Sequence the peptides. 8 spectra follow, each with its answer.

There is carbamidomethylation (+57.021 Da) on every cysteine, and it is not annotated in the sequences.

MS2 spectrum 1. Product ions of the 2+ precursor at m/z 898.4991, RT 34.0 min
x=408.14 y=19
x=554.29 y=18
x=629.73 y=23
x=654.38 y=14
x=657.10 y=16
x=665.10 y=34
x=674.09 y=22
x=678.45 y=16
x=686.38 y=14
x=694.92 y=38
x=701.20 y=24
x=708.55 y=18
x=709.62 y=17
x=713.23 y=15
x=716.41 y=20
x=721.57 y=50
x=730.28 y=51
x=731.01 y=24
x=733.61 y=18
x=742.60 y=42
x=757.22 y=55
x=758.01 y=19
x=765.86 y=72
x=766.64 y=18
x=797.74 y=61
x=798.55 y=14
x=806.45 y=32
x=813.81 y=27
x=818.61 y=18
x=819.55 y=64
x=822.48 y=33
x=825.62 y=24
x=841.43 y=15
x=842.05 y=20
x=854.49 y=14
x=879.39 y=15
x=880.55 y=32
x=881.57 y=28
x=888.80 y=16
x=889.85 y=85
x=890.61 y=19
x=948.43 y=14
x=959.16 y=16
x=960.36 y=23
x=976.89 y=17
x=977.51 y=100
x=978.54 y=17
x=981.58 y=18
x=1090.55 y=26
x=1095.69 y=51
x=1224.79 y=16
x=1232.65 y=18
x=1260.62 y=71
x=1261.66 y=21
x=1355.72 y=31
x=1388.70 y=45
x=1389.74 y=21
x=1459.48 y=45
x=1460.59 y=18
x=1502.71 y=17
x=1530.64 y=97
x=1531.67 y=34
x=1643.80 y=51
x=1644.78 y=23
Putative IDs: {"LAQQMENR[Label:13C(6)]PSVQAALK[Label:13C(6)]": 0.99}
Annotation: y4 = 408.14 | y8 = 819.55 | y9 = 981.58 | y10 = 1095.69 | y11 = 1224.79 | y12 = 1355.72 | y12^2 = 678.45 | y13^2 = 742.60 | y14^2 = 806.45 | y15^2 = 842.05 | b6 = 701.20 | b8 = 977.51 | b11 = 1260.62 | b12 = 1388.70 | b12^2 = 694.92 | b14 = 1530.64 | b14^2 = 765.86 | b15 = 1643.80 | b15^2 = 822.48 | b5-H2O = 554.29 | b8-NH3 = 960.36 | a11 = 1232.65 | a14 = 1502.71 | precursor-H2O^2 = 889.85 | b8 13C = 978.54 | b11 13C = 1261.66 | b12 13C = 1389.74 | b14 13C = 1531.67 | b15 13C = 1644.78

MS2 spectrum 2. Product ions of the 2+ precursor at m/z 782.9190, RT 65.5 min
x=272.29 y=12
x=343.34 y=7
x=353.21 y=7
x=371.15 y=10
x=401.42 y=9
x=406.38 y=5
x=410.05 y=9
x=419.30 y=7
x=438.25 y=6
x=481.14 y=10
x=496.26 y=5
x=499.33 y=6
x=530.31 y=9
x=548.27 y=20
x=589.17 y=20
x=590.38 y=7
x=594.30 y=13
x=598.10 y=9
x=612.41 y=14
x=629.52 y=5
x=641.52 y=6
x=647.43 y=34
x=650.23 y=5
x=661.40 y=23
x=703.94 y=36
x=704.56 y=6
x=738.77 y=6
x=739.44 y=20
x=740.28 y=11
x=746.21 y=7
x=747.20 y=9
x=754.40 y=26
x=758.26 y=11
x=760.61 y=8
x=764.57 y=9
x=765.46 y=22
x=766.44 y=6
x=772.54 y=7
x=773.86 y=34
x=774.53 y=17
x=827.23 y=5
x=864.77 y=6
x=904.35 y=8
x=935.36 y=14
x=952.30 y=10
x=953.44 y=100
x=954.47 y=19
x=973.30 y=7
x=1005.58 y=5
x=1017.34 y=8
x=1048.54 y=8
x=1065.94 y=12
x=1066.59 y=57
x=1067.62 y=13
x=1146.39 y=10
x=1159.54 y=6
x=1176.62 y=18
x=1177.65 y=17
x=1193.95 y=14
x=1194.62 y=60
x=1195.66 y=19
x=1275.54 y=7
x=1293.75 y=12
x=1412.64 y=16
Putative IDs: {"SALVQIYELEEHK[Label:13C(6)]": 0.99}
Annotation: y3 = 419.30 | y4 = 548.27 | y5 = 661.40 | y7 = 953.44 | y8 = 1066.59 | y9 = 1194.62 | y9^2 = 598.10 | y10 = 1293.75 | y10^2 = 647.43 | y11^2 = 703.94 | y12^2 = 739.44 | b4 = 371.15 | b5 = 499.33 | b6 = 612.41 | b8 = 904.35 | b11 = 1275.54 | b12 = 1412.64 | y4-H2O = 530.31 | y6-H2O = 772.54 | y8-H2O = 1048.54 | y9-H2O = 1176.62 | b4-H2O = 353.21 | b6-H2O = 594.30 | a4 = 343.34 | b3 or y2-H2O = 272.29 | precursor-H2O^2 = 773.86 | y7 13C = 954.47 | y8 13C = 1067.62 | y9 13C = 1195.66

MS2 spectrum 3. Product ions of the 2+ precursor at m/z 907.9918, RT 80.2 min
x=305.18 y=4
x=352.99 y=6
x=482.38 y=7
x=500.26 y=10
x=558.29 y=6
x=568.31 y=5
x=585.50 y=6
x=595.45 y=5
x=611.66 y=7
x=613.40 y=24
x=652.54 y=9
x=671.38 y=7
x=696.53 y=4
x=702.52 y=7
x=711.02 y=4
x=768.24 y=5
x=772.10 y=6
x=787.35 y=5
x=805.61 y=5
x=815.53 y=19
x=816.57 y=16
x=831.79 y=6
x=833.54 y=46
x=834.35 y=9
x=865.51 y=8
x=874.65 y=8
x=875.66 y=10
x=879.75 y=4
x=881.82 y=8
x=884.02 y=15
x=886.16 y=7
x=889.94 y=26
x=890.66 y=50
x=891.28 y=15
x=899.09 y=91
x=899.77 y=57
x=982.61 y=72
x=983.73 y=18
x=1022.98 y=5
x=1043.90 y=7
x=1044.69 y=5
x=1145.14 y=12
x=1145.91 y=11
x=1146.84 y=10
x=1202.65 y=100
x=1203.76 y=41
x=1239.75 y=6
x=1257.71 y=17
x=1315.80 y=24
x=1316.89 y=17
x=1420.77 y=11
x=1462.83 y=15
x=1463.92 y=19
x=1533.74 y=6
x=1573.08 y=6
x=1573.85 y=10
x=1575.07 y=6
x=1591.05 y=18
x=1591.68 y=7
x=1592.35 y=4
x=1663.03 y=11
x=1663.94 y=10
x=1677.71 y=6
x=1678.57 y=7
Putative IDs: {"HSQFIGYPITLYLEK[Label:13C(6)]": 0.99}
Annotation: y4 = 558.29 | y5 = 671.38 | y8 = 982.61 | y10 = 1202.65 | y11 = 1315.80 | y12 = 1462.83 | y13 = 1591.05 | b4 = 500.26 | b5 = 613.40 | b7 = 833.54 | b11 = 1257.71 | b12 = 1420.77 | b12^2 = 711.02 | b13 = 1533.74 | b14 = 1663.03 | y13-NH3 = 1573.85 | b4-H2O = 482.38 | b5-H2O = 595.45 | b7-H2O = 815.53 | b11-H2O = 1239.75 | a5 = 585.50 | precursor-H2O^2 = 899.09 | b7 13C = 834.35 | y8 13C = 983.73 | y10 13C = 1203.76 | y11 13C = 1316.89 | b14 13C = 1663.94

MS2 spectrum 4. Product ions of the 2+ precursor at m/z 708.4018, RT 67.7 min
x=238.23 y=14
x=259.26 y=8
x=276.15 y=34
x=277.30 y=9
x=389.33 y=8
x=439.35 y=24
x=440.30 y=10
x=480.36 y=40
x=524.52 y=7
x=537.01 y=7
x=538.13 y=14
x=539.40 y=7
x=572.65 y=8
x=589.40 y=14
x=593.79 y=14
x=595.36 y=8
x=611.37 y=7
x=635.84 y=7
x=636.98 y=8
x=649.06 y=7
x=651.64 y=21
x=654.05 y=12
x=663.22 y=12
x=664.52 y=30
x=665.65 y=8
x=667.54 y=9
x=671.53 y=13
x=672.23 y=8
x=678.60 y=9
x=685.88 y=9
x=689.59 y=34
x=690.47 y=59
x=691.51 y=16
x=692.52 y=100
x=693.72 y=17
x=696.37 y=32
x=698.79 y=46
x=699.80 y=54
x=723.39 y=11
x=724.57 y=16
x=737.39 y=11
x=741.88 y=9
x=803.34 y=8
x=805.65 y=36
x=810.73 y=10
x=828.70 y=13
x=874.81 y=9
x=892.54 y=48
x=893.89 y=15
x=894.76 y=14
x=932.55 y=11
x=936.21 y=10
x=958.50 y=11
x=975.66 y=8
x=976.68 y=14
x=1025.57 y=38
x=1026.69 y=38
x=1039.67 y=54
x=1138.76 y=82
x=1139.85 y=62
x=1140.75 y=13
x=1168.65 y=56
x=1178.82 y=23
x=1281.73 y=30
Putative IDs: {"K[Label:13C(6)]IEFSLPDLEGR[Label:13C(6)]": 0.99}
Annotation: y2 = 238.23 | y4 = 480.36 | y5 = 595.36 | y6 = 692.52 | y7 = 805.65 | y8 = 892.54 | y9 = 1039.67 | y10 = 1168.65 | y11 = 1281.73 | b4 = 524.52 | b5 = 611.37 | b6 = 724.57 | b10 = 1178.82 | b7-H2O = 803.34 | precursor-H2O^2 = 699.80 | y6 13C = 693.72

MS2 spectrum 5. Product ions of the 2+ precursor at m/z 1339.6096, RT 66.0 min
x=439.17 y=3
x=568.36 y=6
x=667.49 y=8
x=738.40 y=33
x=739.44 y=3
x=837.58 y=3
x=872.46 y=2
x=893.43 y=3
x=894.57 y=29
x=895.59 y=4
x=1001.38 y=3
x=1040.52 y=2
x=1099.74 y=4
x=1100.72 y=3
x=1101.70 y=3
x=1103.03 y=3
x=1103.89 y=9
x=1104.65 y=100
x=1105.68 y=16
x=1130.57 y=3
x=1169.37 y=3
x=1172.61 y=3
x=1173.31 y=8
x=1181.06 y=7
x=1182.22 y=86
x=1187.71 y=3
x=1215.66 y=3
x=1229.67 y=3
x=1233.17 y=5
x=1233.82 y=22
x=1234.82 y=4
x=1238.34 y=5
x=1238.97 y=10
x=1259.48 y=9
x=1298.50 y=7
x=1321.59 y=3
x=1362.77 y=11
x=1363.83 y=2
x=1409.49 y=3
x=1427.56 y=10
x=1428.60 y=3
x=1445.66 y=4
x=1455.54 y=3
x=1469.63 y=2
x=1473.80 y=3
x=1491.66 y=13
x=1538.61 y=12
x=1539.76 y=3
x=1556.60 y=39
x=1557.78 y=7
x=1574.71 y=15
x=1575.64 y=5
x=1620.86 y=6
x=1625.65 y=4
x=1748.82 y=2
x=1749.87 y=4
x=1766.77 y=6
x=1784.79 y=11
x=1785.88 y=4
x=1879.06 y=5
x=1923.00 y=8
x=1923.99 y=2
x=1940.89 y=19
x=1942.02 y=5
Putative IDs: {"TTIPEEEEEEEEEPIGVAVEEER[Label:13C(6)]": 0.99}
Annotation: y3 = 439.17 | y4 = 568.36 | y5 = 667.49 | y6 = 738.40 | y7 = 837.58 | y8 = 894.57 | y10 = 1104.65 | y11 = 1233.82 | y12 = 1362.77 | y13 = 1491.66 | y14 = 1620.86 | y15 = 1749.87 | y16 = 1879.06 | y20^2 = 1182.22 | y21^2 = 1238.97 | b10 = 1187.71 | b12 = 1445.66 | b13 = 1574.71 | b15 = 1784.79 | b17 = 1940.89 | y11-H2O = 1215.66 | y13-H2O = 1473.80 | y21-H2O^2 = 1229.67 | b9-H2O = 1040.52 | b12-H2O = 1427.56 | b13-H2O = 1556.60 | b15-H2O = 1766.77 | b17-H2O = 1923.00 | y6 13C = 739.44 | y8 13C = 895.59 | y10 13C = 1105.68 | y11 13C = 1234.82 | y12 13C = 1363.83 | b12-H2O 13C = 1428.60 | b13-H2O 13C = 1557.78 | b13 13C = 1575.64 | b15 13C = 1785.88 | b17-H2O 13C = 1923.99 | b17 13C = 1942.02

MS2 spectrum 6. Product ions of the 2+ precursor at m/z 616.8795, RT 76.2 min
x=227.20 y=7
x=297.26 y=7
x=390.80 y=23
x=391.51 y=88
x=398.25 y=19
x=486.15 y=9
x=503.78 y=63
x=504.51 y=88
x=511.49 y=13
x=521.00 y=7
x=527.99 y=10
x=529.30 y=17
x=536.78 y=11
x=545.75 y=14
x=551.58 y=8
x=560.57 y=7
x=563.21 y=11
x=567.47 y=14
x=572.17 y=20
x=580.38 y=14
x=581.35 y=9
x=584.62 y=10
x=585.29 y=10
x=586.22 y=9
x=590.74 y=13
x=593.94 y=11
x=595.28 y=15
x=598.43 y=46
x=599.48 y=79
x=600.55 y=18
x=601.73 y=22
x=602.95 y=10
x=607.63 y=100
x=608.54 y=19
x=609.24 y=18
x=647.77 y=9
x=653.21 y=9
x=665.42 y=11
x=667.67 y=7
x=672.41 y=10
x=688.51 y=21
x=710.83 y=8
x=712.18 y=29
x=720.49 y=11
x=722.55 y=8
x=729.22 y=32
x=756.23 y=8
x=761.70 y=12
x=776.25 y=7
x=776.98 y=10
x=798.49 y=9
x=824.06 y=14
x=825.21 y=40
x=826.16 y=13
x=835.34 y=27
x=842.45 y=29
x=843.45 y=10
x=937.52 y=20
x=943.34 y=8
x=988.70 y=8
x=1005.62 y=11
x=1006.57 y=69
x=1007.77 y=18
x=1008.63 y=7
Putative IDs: {"LIGNM[Oxidation]ALLPLR[Label:13C(6)]": 0.99}
Annotation: y3 = 391.51 | y4 = 504.51 | y6 = 688.51 | y7 = 835.34 | y9 = 1006.57 | y9^2 = 503.78 | y10^2 = 560.57 | b2 = 227.20 | b4 = 398.25 | b7 = 729.22 | b8 = 842.45 | b6-H2O = 598.43 | precursor-H2O^2 = 607.63 | b8 13C = 843.45

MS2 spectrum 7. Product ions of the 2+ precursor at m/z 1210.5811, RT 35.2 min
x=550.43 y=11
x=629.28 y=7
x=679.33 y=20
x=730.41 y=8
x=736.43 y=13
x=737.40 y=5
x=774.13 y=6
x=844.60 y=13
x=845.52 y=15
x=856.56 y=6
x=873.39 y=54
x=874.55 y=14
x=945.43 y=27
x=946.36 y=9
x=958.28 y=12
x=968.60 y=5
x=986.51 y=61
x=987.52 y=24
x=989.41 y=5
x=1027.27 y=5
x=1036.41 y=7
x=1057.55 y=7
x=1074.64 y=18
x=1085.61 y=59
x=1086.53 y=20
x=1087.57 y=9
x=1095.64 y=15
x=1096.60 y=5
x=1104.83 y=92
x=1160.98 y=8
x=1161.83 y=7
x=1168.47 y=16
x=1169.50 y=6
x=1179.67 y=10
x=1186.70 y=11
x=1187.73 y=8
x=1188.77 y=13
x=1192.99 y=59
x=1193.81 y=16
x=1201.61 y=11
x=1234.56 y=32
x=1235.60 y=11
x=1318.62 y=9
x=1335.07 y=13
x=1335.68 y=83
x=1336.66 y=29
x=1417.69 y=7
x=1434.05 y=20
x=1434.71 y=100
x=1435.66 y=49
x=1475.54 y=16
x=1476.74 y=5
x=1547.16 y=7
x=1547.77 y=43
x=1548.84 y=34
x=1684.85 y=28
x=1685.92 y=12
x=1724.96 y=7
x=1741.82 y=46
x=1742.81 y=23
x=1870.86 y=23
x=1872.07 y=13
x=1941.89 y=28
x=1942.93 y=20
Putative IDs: {"VLHEAEGHIVTCETNTGEVYR[Label:13C(6)]": 0.99}
Annotation: y5 = 629.28 | y6 = 730.41 | y7 = 844.60 | y8 = 945.43 | y9 = 1074.64 | y10 = 1234.56 | y11 = 1335.68 | y12 = 1434.71 | y13 = 1547.77 | y14 = 1684.85 | y15 = 1741.82 | y16 = 1870.86 | y17 = 1941.89 | y19^2 = 1104.83 | y20^2 = 1160.98 | b5 = 550.43 | b6 = 679.33 | b7 = 736.43 | b8 = 873.39 | b9 = 986.51 | b10 = 1085.61 | b11 = 1186.70 | b18^2 = 989.41 | y12-NH3 = 1417.69 | y19-H2O^2 = 1095.64 | b9-H2O = 968.60 | a8 = 845.52 | y11-NH3 or a12 = 1318.62 | precursor-H2O^2 = 1201.61 | b7 13C = 737.40 | b8 13C = 874.55 | y8 13C = 946.36 | b9 13C = 987.52 | b10 13C = 1086.53 | b11 13C = 1187.73 | y10 13C = 1235.60 | y11 13C = 1336.66 | y12 13C = 1435.66 | y13 13C = 1548.84 | y14 13C = 1685.92 | y15 13C = 1742.81 | y17 13C = 1942.93

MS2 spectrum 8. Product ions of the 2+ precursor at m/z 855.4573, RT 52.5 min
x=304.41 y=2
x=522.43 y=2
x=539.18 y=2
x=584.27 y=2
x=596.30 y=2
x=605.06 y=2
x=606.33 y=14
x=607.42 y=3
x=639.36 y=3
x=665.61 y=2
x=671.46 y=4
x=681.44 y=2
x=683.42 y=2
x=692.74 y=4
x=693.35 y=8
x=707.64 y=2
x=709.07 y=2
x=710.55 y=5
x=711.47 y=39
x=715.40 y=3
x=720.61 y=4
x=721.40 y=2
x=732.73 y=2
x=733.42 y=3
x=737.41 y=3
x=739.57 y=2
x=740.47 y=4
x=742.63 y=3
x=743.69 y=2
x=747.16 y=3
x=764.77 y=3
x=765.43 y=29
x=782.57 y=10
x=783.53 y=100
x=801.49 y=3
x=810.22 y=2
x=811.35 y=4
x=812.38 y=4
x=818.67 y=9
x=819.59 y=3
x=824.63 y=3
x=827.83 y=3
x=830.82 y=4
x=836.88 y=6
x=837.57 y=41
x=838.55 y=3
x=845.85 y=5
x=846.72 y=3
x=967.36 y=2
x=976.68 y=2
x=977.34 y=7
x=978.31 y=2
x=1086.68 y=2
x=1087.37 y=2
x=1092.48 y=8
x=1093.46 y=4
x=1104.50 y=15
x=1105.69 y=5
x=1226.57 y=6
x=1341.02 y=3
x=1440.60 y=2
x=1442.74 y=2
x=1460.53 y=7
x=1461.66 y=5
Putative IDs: {"GVIVDK[Label:13C(6)]DFSHPQMPK[Label:13C(6)]": 0.99}
Annotation: y5 = 606.33 | y8 = 977.34 | y9 = 1092.48 | y10 = 1226.57 | y11^2 = 671.46 | y12 = 1440.60 | b7 = 733.42 | b10 = 1104.50 | b13 = 1460.53 | b7-H2O = 715.40 | b13-H2O = 1442.74 | y5 13C = 607.42 | y8 13C = 978.31 | y9 13C = 1093.46 | b10 13C = 1105.69 | b13 13C = 1461.66

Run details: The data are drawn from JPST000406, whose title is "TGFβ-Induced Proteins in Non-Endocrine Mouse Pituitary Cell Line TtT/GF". The sample under study is from Mus musculus. Digestion enzyme: trypsin. The mass spectrometer used for acquisition was LTQ Orbitrap. The fragment scans are low resolution (about ±0.5 m/z).